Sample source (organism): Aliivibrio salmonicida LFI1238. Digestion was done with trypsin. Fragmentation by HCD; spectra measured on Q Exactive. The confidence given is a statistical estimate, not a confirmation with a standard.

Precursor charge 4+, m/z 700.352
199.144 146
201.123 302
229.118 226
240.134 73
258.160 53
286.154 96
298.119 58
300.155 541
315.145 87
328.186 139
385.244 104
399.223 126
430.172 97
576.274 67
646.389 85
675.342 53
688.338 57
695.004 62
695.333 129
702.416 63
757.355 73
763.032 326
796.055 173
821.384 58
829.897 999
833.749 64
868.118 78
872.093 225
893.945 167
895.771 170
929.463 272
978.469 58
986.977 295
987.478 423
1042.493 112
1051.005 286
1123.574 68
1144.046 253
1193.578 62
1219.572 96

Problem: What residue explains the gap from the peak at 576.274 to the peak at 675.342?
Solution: A gap of 99.068 fits valine (V), residue mass 99.068.

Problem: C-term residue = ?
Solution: Arginine, R.

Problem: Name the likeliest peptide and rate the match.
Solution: IADIVWQDAKPGERPGFNEVANSER
Probability: 0.99

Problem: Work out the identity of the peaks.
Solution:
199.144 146 none
201.123 302 int DI-CO
229.118 226 int DI
240.134 73 none
258.160 53 none
286.154 96 y2-H2O
298.119 58 none
300.155 541 b3
315.145 87 int WQ
328.186 139 int DIV
385.244 104 none
399.223 126 int ADIV
430.172 97 int WQD
576.274 67 y5
646.389 85 none
675.342 53 y6
688.338 57 y12^2
695.004 62 none
695.333 129 none
702.416 63 none
757.355 73 none
763.032 326 y20^3
796.055 173 y21^3
821.384 58 y15-NH3^2
829.897 999 y15^2
833.749 64 y22^3
868.118 78 none
872.093 225 y23^3
893.945 167 y16^2
895.771 170 y24^3
929.463 272 y17^2
978.469 58 y18-NH3^2
986.977 295 y18^2
987.478 423 y18^2 M+1
1042.493 112 y19-NH3^2
1051.005 286 y19^2
1123.574 68 b10-NH3
1144.046 253 y20^2
1193.578 62 y21^2
1219.572 96 y11

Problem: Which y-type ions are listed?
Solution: y5, y6, y11, y12, y15, y16, y17, y18, y19, y20, y21, y22, y23 and y24.

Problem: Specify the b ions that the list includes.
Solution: b3.

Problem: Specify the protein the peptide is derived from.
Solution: Glutamate synthase, small subunit (VSAL_I2563, B6EKZ5), residues 370 to 394.